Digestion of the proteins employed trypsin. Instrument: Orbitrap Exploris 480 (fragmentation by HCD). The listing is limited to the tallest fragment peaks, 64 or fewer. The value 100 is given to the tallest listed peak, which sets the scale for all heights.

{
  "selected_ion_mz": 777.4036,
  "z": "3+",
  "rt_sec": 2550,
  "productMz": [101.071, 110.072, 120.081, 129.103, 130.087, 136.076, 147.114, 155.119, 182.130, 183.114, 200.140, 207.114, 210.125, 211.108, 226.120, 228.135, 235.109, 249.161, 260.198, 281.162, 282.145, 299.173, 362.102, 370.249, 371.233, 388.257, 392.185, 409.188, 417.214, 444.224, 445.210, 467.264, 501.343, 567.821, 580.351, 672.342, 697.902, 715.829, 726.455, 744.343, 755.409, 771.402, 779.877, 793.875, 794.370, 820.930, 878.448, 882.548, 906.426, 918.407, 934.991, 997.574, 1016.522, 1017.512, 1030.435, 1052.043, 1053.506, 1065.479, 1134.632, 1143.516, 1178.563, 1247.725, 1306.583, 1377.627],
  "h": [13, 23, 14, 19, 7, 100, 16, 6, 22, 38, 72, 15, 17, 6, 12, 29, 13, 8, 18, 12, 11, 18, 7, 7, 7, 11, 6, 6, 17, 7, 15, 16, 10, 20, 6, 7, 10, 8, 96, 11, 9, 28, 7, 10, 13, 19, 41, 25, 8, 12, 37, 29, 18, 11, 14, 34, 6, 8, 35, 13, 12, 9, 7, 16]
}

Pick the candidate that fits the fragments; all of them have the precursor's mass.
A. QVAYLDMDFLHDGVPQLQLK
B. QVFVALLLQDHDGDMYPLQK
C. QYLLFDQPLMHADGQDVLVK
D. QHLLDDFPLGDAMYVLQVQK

Chosen: A (QVAYLDMDFLHDGVPQLQLK).

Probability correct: 0.99
Assignments: {"147.114": "y1", "260.198": "y2", "388.257": "y3", "501.343": "y4", "726.455": "y6", "882.548": "y8", "997.574": "y9", "1134.632": "y10", "567.821": "y10 2+", "1247.725": "y11", "697.902": "y12 2+", "755.409": "y13 2+", "820.930": "y14 2+", "878.448": "y15 2+", "934.991": "y16 2+", "1016.522": "y17 2+", "1052.043": "y18 2+", "228.135": "b2", "299.173": "b3", "129.103": "y1-H2O", "130.087": "y1-NH3", "370.249": "y3-H2O", "371.233": "y3-NH3", "210.125": "b2-H2O", "211.108": "b2-NH3", "281.162": "b3-H2O", "282.145": "b3-NH3", "444.224": "b4-H2O", "445.210": "b4-NH3", "672.342": "b6-H2O", "918.407": "b8-H2O", "1065.479": "b9-H2O", "1178.563": "b10-H2O", "715.829": "b12-H2O 2+", "744.343": "b13-H2O 2+", "793.875": "b14-H2O 2+", "794.370": "b14-NH3 2+", "906.426": "b16-H2O 2+", "101.071": "a1", "200.140": "a2", "771.402": "precursor-H2O 3+", "207.114": "int. AY-CO", "226.120": "int. PQ", "235.109": "int. AY", "362.102": "int. DMD", "392.185": "int. YLD", "409.188": "int. HDGV", "467.264": "int. PQLQ", "580.351": "int. PQLQL", "110.072": "immonium H", "120.081": "immonium F", "136.076": "immonium Y"}